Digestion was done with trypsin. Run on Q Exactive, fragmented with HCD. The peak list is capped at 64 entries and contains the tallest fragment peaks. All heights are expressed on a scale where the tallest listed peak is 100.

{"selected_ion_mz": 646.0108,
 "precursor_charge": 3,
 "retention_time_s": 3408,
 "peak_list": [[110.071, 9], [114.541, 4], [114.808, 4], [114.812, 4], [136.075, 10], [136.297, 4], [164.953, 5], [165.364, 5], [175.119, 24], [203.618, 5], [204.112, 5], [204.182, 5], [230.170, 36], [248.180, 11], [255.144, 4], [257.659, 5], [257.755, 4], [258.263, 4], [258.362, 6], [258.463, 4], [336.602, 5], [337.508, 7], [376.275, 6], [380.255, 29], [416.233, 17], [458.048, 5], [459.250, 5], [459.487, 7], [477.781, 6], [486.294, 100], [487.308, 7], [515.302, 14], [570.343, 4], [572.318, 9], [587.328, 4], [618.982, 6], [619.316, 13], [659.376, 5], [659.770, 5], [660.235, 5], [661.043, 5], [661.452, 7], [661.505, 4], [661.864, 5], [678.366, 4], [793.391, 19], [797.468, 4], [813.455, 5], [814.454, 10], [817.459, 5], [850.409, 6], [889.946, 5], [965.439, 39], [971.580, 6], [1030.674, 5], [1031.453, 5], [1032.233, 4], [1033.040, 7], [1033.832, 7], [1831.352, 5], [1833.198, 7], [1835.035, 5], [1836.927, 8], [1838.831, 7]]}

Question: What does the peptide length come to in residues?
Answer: It contains 13 residues.

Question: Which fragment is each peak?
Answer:
- y1, 175.119
- y4 2+, 380.255
- y6, 971.580
- y6 2+, 486.294
- y8 2+, 572.318
- b2, 416.233
- b3, 515.302
- b4, 678.366
- b5, 793.391
- b6, 850.409
- b7, 965.439
- y6-NH3 2+, 477.781
- a3, 487.308
- internal-PDK(+229.16), 570.343
- internal-PDK(+229.16)VQ, 797.468
- Imm-Y, 136.075
- intact tag, 230.170

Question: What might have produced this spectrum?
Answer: (+229.16)-GEVYDGDPDK(+229.16)VQR
Conf.: 0.99